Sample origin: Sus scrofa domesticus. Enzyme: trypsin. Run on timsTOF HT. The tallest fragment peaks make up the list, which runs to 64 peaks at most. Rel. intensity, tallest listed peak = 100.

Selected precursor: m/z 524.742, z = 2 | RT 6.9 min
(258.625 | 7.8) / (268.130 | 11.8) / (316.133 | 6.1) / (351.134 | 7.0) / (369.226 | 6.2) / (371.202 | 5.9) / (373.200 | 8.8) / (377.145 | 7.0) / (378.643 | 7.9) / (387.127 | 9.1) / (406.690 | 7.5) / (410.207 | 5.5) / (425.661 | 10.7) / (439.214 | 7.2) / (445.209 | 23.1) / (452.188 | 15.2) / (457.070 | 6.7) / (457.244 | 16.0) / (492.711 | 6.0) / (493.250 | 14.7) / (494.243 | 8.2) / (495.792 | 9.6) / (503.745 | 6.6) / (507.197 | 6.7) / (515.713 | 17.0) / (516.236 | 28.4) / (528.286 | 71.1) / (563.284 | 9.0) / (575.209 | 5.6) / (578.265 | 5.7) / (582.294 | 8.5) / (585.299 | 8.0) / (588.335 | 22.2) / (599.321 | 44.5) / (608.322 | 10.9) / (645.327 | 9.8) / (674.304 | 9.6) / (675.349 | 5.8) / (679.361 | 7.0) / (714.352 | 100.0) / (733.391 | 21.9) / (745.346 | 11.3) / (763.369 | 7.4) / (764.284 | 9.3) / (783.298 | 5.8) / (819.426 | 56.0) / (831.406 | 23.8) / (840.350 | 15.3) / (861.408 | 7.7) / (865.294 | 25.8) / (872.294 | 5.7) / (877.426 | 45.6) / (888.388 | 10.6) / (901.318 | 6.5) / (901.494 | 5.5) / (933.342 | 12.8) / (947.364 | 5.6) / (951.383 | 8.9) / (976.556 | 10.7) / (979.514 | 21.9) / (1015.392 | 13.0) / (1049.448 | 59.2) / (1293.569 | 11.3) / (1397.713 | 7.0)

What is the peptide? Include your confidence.
GNYDAAQRGP
Certainty: confident

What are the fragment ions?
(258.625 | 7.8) [?] / (268.130 | 11.8) [?] / (316.133 | 6.1) [?] / (351.134 | 7.0) [?] / (369.226 | 6.2) [?] / (371.202 | 5.9) [?] / (373.200 | 8.8) [?] / (377.145 | 7.0) [?] / (378.643 | 7.9) [?] / (387.127 | 9.1) [?] / (406.690 | 7.5) [?] / (410.207 | 5.5) [?] / (425.661 | 10.7) [?] / (439.214 | 7.2) [y8++] / (445.209 | 23.1) [?] / (452.188 | 15.2) [?] / (457.070 | 6.7) [?] / (457.244 | 16.0) [y4] / (492.711 | 6.0) [?] / (493.250 | 14.7) [?] / (494.243 | 8.2) [?] / (495.792 | 9.6) [?] / (503.745 | 6.6) [?] / (507.197 | 6.7) [?] / (515.713 | 17.0) [?] / (516.236 | 28.4) [p-NH3++] / (528.286 | 71.1) [y5] / (563.284 | 9.0) [?] / (575.209 | 5.6) [b6-NH3] / (578.265 | 5.7) [?] / (582.294 | 8.5) [y6-NH3] / (585.299 | 8.0) [?] / (588.335 | 22.2) [?] / (599.321 | 44.5) [y6] / (608.322 | 10.9) [?] / (645.327 | 9.8) [?] / (674.304 | 9.6) [?] / (675.349 | 5.8) [?] / (679.361 | 7.0) [?] / (714.352 | 100.0) [y7] / (733.391 | 21.9) [?] / (745.346 | 11.3) [?] / (763.369 | 7.4) [?] / (764.284 | 9.3) [?] / (783.298 | 5.8) [?] / (819.426 | 56.0) [?] / (831.406 | 23.8) [?] / (840.350 | 15.3) [?] / (861.408 | 7.7) [?] / (865.294 | 25.8) [?] / (872.294 | 5.7) [?] / (877.426 | 45.6) [y8] / (888.388 | 10.6) [?] / (901.318 | 6.5) [?] / (901.494 | 5.5) [?] / (933.342 | 12.8) [?] / (947.364 | 5.6) [?] / (951.383 | 8.9) [?] / (976.556 | 10.7) [?] / (979.514 | 21.9) [?] / (1015.392 | 13.0) [?] / (1049.448 | 59.2) [?] / (1293.569 | 11.3) [?] / (1397.713 | 7.0) [?]

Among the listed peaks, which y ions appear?
y4, y5, y6, y7 and y8.